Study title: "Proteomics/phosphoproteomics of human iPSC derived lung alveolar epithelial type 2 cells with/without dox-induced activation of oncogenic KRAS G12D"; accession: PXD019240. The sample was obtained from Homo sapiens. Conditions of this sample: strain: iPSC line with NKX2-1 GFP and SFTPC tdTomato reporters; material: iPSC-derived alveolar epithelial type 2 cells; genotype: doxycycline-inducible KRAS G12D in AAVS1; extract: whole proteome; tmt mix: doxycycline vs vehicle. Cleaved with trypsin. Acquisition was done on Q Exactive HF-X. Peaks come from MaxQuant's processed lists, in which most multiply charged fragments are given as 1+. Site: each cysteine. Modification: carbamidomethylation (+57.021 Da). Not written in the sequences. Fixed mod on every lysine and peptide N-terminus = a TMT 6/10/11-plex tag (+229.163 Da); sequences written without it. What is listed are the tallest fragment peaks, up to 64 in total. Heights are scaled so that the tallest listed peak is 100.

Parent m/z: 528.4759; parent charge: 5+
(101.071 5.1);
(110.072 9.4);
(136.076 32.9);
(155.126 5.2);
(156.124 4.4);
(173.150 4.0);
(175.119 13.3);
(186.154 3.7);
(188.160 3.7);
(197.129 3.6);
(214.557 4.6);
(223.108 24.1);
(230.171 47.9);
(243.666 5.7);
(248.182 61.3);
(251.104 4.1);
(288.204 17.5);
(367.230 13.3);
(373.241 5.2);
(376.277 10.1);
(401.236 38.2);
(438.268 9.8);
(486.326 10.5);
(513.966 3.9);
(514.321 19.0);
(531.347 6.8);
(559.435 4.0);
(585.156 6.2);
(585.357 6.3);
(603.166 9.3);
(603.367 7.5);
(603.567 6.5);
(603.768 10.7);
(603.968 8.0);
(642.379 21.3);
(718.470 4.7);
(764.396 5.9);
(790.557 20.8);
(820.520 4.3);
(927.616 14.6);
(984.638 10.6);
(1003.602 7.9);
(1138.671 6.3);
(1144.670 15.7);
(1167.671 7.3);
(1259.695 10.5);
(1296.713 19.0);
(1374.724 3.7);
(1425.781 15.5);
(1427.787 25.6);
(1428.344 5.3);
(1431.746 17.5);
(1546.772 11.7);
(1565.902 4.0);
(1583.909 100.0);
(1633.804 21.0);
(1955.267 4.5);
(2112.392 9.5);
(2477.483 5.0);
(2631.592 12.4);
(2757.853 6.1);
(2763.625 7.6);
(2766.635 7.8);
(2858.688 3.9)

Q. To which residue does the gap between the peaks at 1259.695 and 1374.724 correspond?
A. With a residue mass of 115.027, aspartate (D) matches the gap of 115.029.

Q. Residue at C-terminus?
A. K (lysine).

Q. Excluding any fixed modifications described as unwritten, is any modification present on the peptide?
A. The answer is no.

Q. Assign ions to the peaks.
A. y1 +K at 376.277 | y3 +GK at 790.557 | y4 +H at 927.616 | y5 +G at 984.638 | y6 +C at 1144.670 | y7 +D at 1259.695 | y8 +D at 1374.724 | y9 +G at 1431.746 | y10 +D at 1546.772 | y11 +S at 1633.804 | b2 +GN at 401.236 | b3 +I at 514.321 | b4 +Q at 642.379 | a2 at 373.241 | a3 at 486.326 | immonium Q at 101.071 | immonium H at 110.072 | immonium Y at 136.076 | cleaved tag at 230.171

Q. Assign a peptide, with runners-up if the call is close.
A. {"GNIQLSYSDGDDCGHGKK": "99%"}

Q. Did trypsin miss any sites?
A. 1 missed, following K17.

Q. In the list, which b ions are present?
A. b2, b3 and b4.